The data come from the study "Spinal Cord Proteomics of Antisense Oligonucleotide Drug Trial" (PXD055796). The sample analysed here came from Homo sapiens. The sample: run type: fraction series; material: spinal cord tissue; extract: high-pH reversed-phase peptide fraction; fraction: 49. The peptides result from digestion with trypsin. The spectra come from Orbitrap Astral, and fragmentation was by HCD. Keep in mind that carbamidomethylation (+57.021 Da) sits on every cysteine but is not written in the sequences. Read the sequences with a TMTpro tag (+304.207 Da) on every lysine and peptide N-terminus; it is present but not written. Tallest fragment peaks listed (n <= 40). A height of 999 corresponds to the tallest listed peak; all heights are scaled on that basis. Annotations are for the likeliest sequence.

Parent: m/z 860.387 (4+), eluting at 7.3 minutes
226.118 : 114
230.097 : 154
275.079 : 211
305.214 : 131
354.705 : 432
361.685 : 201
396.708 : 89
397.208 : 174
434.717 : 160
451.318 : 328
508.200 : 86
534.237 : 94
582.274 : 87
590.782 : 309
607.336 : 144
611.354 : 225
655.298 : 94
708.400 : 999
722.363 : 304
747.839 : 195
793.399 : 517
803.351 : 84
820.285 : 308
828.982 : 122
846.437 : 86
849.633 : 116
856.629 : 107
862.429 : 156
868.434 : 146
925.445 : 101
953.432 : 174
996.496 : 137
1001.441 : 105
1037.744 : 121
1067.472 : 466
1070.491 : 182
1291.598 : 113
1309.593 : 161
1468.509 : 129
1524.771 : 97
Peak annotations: 451.318 [y1 +K], 611.354 [y2 +C], 708.400 [y3 +P], 354.705 [y3++], 868.434 [y4 +C], 434.717 [y4++], 996.496 [y6 +GA], 1001.441 [y15++], 607.336 [b4], 722.363 [b5 +D], 793.399 [b6 +A], 953.432 [b7 +C], 1067.472 [b8 +N], 1309.593 [b10 +LE], 1291.598 [b10-H2O], 275.079 [internal CN], 305.214 [cleaved tag]
Putative IDs:
1) GTSGDACNLEQGLCGCVEETGACPCK | 90%
Modifications: only the fixed ones
Share of listed intensity explained: 60%
Cleavages seen: 12 of 25
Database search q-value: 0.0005
From protein: Laminin subunit alpha-1 (LAMA1, P25391)
Location: 1096-1121
Species: Homo sapiens
Measured neutral mass: 3437.519 Da
Residues the ladder does not order: G1-G4, L9-E10, G12-T20, G21-A22